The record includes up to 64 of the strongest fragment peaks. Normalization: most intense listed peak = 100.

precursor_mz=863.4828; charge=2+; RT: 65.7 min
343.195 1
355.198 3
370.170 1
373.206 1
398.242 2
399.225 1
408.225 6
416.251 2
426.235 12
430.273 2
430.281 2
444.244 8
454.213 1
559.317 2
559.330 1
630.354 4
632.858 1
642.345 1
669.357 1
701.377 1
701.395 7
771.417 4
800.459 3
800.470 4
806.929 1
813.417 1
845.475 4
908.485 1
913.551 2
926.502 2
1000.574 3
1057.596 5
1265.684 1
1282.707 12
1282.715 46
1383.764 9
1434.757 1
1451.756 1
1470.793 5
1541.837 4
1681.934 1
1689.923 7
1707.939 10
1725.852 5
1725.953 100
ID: LAASTPQGSLVAAEAIAR
Confidence: 99%
Mass error: +5.2 ppm; Source protein: Baseplate protein J-like barrel domain-containing protein (A0A6M4B7M4); Residues: 38-55; Measured neutral mass: 1724.951 Da; Termini: one end was not made by the enzyme
Marked peaks:
430.281 → y4
559.317 → y5
630.354 → y6
701.395 → y7
800.459 → y8
913.551 → y9
1000.574 → y10
1057.596 → y11
1282.715 → y13
1383.764 → y14
1470.793 → y15
1541.837 → y16
771.417 → y16++
806.929 → y17++
343.195 → b4
444.244 → b5
669.357 → b7
813.417 → b9
926.502 → b10
1265.684 → y13-NH3
632.858 → y13-H2O++
426.235 → b5-H2O
908.485 → b10-H2O
416.251 → a5
1725.953 → precursor
370.170 → internal PQGS

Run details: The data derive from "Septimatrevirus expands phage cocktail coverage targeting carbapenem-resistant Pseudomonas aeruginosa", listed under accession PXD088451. Septimatrevirus and Pbunavirus phages were isolated and characterized for host range against carbapenem-resistant Pseudomonas aeruginosa, cytotoxicity and cocktail stability. Proteomics was used to characterize a purified phage preparation (virion proteins); a single run is deposited. Digestion of the proteins employed trypsin. The instrument was timsTOF HT.